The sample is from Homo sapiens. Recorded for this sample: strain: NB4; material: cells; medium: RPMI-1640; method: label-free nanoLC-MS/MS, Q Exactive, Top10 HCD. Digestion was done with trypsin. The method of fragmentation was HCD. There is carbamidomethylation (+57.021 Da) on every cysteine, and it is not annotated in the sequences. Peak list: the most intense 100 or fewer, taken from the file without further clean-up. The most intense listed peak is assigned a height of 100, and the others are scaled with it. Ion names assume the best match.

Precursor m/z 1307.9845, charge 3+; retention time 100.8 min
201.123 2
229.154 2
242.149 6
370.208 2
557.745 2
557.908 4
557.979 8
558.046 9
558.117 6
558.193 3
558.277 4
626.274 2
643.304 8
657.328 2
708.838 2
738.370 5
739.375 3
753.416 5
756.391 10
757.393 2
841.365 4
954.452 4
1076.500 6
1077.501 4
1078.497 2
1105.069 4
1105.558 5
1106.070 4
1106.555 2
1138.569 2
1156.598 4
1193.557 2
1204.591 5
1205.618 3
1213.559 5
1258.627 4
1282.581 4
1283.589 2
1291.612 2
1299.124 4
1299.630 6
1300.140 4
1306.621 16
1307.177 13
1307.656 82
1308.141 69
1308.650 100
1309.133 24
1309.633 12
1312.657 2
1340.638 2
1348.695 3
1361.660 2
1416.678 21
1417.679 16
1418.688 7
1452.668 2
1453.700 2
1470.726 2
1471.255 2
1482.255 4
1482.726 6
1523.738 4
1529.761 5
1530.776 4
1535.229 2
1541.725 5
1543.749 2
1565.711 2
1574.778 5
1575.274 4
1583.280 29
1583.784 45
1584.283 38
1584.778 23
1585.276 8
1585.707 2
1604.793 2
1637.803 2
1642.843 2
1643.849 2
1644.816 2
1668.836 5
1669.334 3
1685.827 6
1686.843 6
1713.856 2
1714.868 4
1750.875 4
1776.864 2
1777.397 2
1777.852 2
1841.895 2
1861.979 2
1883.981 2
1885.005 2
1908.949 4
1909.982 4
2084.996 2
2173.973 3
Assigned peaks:
- b2, 242.15
- b3, 370.21
- b6-NH3, 626.27
- b6, 643.30
- y13^2, 708.84
- b7-H2O, 738.37
- b7-H2O isotope, 739.38
- b7, 756.39
- b7 isotope, 757.39
- y10, 1076.50
- y10 isotope, 1077.50
- y10 2nd isotope, 1078.50
- y11, 1204.59
- y25^2, 1348.70
- y13, 1416.68
- y13 isotope, 1417.68
- y13 2nd isotope, 1418.69
- y27^2, 1470.73
- y14, 1529.76
- y14 isotope, 1530.78
- y28^2, 1535.23
- y29-H2O^2, 1574.78
- y29-H2O^2 isotope, 1575.27
- y15, 1642.84
- y15 isotope, 1643.85
- y31^2, 1668.84
- y31^2 isotope, 1669.33
- y16, 1713.86
- y16 isotope, 1714.87
- y33^2, 1776.86
- y18, 1883.98
Potential peptides:
* IQQDTGIPEEDQ(+0.98)ELLQEAGLALIPDKPATQCISDGK, probability 30%
* IQQDTGIPEEDQELLQ(+0.98)EAGLALIPDKPATQCISDGK, probability 30%
* IQQDTGIPEEDQELLQEAGLALIPDKPATQCISDGK isolated at M+1, probability 25%
Protein: Inhibitor of nuclear factor kappa-B kinase subunit beta (IKBKB, O14920); Organism: Homo sapiens; Measured neutral mass: 3920.932 Da